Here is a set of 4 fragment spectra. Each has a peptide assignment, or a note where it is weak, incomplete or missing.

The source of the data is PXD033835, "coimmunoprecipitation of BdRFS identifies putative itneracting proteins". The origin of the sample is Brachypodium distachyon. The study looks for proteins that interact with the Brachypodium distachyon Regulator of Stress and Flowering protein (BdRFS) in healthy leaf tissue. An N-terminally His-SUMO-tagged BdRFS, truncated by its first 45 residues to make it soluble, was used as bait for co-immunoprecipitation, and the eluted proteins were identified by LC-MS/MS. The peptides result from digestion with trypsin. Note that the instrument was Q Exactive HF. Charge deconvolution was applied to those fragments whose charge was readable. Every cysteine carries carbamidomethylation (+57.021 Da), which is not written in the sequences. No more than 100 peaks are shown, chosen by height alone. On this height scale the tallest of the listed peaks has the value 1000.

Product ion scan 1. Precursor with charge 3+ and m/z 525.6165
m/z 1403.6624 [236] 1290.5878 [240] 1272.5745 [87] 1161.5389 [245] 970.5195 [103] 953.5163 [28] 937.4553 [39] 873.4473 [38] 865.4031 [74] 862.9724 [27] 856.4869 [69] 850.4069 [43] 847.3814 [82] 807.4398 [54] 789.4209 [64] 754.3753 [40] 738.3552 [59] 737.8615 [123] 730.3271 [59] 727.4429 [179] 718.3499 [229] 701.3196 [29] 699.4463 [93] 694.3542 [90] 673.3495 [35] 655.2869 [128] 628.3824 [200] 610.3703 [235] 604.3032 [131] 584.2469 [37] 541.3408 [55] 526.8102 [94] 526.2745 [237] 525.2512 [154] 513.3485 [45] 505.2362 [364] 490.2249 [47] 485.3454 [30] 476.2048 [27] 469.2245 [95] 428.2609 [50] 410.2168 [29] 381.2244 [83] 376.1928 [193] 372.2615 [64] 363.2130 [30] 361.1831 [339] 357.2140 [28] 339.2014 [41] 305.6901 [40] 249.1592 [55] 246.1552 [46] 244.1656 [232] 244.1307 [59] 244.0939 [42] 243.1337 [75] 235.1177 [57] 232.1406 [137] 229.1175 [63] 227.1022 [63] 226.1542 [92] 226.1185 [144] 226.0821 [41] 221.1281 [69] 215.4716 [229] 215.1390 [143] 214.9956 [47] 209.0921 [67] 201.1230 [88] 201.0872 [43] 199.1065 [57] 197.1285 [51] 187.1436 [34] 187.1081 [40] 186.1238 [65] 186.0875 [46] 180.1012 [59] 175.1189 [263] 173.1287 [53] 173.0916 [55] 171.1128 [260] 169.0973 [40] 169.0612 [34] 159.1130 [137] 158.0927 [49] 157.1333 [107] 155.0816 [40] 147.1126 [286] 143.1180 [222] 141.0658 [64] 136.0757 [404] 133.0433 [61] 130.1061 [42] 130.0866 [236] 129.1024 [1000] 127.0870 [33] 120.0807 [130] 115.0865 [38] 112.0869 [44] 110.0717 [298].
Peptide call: RLASISVENVESNR via the M+1 peak
Confidence: 0.99
Other contenders: none close
Cleavages seen: 9 of 13
What each peak is: y1 (175.12), y3 (376.19), y4 (505.24), y5 (604.30), y6 (718.35), y7 (847.38), b4 (428.26), b5 (541.34), b6 (628.38), b7 (727.44), b8 (856.49), b9 (970.52), y1-17 (158.09), y6-17 (701.32), b2-17(2+) (127.09), b6-18 (610.37), b6-18(2+) (305.69), a5 (513.35), a7 (699.45), Imm-R-17 (112.09)

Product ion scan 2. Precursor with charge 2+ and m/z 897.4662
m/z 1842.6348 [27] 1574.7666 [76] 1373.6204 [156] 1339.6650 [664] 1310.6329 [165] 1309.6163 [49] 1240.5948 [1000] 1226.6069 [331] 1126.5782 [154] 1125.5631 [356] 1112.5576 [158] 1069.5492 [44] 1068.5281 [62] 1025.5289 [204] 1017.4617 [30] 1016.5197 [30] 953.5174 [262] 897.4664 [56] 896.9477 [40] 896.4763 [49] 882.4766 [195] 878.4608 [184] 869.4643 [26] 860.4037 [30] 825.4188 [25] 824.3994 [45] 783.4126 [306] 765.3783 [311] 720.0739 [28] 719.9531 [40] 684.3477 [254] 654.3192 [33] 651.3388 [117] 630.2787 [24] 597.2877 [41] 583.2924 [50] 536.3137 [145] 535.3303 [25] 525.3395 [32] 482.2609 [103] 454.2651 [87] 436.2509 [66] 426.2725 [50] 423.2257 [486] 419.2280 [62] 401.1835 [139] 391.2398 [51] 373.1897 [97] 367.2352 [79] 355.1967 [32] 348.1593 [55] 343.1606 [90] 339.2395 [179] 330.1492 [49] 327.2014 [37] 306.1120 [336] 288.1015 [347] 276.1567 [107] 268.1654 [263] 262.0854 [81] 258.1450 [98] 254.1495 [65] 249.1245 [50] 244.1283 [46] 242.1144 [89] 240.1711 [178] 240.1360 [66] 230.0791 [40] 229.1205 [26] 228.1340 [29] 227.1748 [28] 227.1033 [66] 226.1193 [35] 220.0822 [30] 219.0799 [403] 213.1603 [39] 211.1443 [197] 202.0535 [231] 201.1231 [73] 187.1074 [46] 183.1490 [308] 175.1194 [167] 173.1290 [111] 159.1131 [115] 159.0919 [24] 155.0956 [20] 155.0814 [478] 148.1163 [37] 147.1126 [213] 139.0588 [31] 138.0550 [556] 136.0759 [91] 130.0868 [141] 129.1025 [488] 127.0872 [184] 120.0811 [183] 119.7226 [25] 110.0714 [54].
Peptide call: SVGPIVDGDAVVTFNFR via the M+1 peak
Confidence: 0.99
Other contenders: none close
Cleavages seen: 11 of 16
What each peak is: y1 (175.12), y4 (583.29), y5 (684.35), y6 (783.41), y7 (882.48), y8 (953.52), y10 (1125.56), y11 (1240.59), y12 (1339.67), b2 (187.11), b3 (244.13), b5 (454.27), b3-18 (226.12), b5-18 (436.25), b6-18 (535.33), a2 (159.11), a5 (426.27), internal-VGP (254.15), internal-GPI (268.17), internal-GDAV (343.16), internal-VGPI (367.24), internal-PIVDG (482.26), internal-PIVDGD (597.29), Imm-F (120.08)

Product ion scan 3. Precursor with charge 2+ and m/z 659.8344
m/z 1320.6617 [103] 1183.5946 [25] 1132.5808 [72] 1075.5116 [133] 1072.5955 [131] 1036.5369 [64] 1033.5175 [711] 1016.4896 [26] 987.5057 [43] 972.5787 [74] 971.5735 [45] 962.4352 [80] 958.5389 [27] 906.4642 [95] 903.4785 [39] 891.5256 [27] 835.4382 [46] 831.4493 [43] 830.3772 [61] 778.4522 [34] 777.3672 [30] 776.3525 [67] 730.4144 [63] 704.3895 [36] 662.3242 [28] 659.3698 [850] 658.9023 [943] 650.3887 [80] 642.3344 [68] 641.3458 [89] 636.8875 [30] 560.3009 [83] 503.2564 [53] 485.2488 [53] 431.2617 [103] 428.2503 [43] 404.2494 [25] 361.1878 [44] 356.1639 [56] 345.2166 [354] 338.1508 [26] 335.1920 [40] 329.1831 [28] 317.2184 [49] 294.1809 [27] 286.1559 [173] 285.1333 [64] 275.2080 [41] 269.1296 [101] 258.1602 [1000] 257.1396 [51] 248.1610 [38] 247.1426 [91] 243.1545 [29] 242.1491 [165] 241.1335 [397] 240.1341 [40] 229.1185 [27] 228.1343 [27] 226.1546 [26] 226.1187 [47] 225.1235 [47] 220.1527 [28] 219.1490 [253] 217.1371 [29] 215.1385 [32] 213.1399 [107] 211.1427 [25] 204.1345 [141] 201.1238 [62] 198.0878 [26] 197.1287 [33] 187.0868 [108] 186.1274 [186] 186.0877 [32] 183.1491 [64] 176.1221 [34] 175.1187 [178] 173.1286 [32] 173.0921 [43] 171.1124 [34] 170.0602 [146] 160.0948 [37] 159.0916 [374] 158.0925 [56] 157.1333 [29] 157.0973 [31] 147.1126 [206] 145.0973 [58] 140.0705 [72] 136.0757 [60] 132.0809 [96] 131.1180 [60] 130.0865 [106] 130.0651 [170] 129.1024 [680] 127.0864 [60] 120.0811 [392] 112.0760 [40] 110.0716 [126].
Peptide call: WVSS[Formyl]TGIENIGK
Confidence: 0.80
Other contenders: none close
What each peak is: y1 (147.11), y2 (204.13), y3 (317.22), y4 (431.26), y5 (560.30), y7 (730.41), y8 (831.45), y10 (1033.52), y11 (1132.58), b2 (286.16), y1-18 (129.10), y1-17 (130.09), y10-17 (1016.49), a2 (258.16), Imm-W (159.09), Imm-W isotope (160.09)

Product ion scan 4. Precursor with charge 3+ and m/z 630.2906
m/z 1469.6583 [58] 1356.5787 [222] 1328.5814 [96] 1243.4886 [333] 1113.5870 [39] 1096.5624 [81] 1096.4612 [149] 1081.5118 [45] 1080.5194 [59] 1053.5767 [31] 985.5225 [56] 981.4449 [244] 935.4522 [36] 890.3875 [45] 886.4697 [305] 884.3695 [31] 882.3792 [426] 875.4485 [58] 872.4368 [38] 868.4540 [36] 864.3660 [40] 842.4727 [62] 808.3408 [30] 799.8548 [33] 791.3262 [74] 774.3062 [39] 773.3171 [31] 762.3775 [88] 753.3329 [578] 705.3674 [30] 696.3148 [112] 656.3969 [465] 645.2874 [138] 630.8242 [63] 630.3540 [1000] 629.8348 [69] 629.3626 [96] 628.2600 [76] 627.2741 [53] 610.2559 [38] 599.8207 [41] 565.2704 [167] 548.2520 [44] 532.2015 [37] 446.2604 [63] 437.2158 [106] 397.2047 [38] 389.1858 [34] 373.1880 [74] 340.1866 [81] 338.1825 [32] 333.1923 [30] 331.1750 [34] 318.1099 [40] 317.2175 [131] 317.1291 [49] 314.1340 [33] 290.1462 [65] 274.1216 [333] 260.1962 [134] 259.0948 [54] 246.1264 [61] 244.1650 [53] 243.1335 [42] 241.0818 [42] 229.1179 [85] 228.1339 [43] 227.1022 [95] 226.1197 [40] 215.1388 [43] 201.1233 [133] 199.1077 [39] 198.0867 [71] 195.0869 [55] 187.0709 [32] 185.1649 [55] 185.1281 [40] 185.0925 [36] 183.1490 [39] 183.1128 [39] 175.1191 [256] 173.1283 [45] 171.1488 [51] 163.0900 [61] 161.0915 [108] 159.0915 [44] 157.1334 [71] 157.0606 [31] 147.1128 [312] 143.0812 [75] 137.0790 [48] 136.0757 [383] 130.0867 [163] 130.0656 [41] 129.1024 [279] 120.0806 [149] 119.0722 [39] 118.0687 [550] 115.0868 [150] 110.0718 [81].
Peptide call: SSENNLYVVEGMQFDR via the M+1 peak
Confidence: 0.99
Other contenders: none close
Cleavages seen: 11 of 15
What each peak is: y1 (175.12), y2 (290.15), y3 (437.22), y4 (565.27), y5 (696.31), y6 (753.33), y7 (882.38), y8 (981.44), y9 (1080.52), b5 (532.20), b6 (645.29), b7 (808.34), y4-17 (548.25), y7-18 (864.37), b2-18 (157.06), b6-18 (627.27), b6-17 (628.26), b7-17 (791.33), b8-17 (890.39), internal-GMQ (317.13), internal-EGM (318.11), Imm-F (120.08), Imm-Y (136.08), Imm-Y isotope (137.08)